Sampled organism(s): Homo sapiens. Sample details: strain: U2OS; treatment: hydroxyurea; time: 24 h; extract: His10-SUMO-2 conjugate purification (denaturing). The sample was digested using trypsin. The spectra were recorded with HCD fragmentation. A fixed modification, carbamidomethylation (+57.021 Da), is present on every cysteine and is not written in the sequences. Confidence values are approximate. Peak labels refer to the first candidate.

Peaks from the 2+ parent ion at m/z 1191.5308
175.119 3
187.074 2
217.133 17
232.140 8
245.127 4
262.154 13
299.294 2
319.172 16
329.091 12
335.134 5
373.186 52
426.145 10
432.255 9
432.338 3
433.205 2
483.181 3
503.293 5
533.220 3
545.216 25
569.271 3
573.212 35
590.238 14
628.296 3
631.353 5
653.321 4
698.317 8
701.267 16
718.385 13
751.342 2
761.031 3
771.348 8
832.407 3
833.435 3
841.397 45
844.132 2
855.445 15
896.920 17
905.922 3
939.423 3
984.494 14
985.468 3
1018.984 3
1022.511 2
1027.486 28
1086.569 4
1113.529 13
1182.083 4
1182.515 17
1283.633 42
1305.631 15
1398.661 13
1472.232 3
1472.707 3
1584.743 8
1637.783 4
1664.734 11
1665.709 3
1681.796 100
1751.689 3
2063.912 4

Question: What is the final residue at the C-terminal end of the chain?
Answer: The residue is arginine (R).

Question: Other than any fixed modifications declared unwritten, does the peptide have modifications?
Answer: Yes. The peptide carries the following: cyclisation to pyroglutamate on the N-terminus.

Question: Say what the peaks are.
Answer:
175.119  y_1 +R
232.140  y_2 +G
319.172  y_3 +S
432.255  y_4 +L
503.293  y_5 +A
631.353  y_6 +Q
718.385  y_7 +S
855.445  y_8 +H
984.494  y_9 +E
1113.529  y_10 +E
1283.633  y_12 +GL
1398.661  y_13 +D
1584.743  y_14 +W
1681.796  y_15 +P
841.397  y_15++
1027.486  y_18++ +PFQ
329.091  b_3 +[Gln->pyro-Glu]-QGC
426.145  b_4 +P
573.212  b_5 +F
701.267  b_6 +Q
1751.689  b_15
2063.912  b_18 +QAL
896.920  y_16-NH3++
1018.984  y_18-NH3++
545.216  a_5
1182.515  precursor-H2O++
217.133  internal-PF-CO
245.127  internal-PF
373.186  internal-PFQ
483.181  internal-EEHS
533.220  internal-CPFQ
569.271  internal-PWDGL
698.317  internal-PWDGLE
771.348  internal-PFQPWD

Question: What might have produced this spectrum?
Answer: [Gln->pyro-Glu]-QGCPFQPWDGLEEHSQALSGR
Match confidence: confident, 99%

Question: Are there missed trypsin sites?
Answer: No site was missed.

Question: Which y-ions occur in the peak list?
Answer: y1, y2, y3, y4, y5, y6, y7, y8, y9, y10, y12, y13, y14, y15 and y18.